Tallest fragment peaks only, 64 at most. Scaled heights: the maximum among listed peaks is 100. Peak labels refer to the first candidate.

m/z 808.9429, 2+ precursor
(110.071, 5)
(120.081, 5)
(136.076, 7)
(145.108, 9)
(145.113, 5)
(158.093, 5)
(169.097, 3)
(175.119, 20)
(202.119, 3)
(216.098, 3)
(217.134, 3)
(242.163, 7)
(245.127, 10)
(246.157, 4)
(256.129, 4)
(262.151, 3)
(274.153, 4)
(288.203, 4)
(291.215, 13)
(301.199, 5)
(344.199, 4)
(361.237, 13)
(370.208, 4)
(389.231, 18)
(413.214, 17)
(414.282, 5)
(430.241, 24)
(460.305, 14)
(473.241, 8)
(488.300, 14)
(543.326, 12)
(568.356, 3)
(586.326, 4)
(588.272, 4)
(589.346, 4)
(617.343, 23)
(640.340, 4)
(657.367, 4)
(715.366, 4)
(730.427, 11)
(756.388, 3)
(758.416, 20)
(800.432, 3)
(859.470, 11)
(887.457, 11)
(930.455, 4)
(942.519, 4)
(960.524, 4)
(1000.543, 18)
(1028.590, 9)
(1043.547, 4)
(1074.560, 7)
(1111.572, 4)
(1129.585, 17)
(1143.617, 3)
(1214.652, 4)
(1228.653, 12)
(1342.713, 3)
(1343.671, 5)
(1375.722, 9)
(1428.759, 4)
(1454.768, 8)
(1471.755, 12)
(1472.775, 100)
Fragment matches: 175.119 y1 +R | 262.151 y2 +S | 430.241 y4 +PA | 543.326 y5 +L | 657.367 y6 +N | 758.416 y7 +T | 887.457 y8 +E | 1000.543 y9 +L | 1129.585 y10 +E | 1228.653 y11 +V | 1375.722 y12 +F | 242.163 b1 +[iTRAQ4plex]-P | 389.231 b2 +F | 488.300 b3 +V | 617.343 b4 +E | 730.427 b5 +L | 859.470 b6 +E | 960.524 b7 +T | 1074.560 b8 +N | 158.093 y1-NH3 | 245.127 y2-NH3 | 413.214 y4-NH3 | 640.340 y6-NH3 | 1111.572 y10-H2O | 361.237 a2 | 460.305 a3 | 589.346 a4 | 800.432 p-NH3²⁺ | 169.097 int PA | 216.098 int TN | 256.129 int PAS | 120.081 imm. F | 145.108 intact tag
Match: [iTRAQ4plex]-PFVELETNLPASR - secure
Mods: an iTRAQ 4-plex tag on the N-terminus | Chemical formula: C70[13C]3H117N18[15N]O22 | Theoretical neutral mass: 1615.8692 Da | Precursor error: +1.3 ppm | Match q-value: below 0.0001 | Protein: D-dopachrome decarboxylase (Ddt, O35215) | Taxon: Mus musculus

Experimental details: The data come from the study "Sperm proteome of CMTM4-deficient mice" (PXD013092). The sample was sourced from Mus musculus. Experimental condition: material: sperm; itraq mix: Cmtm4 knockout and wild type. Digestion: trypsin. The experiment used Q Exactive as its mass spectrometer.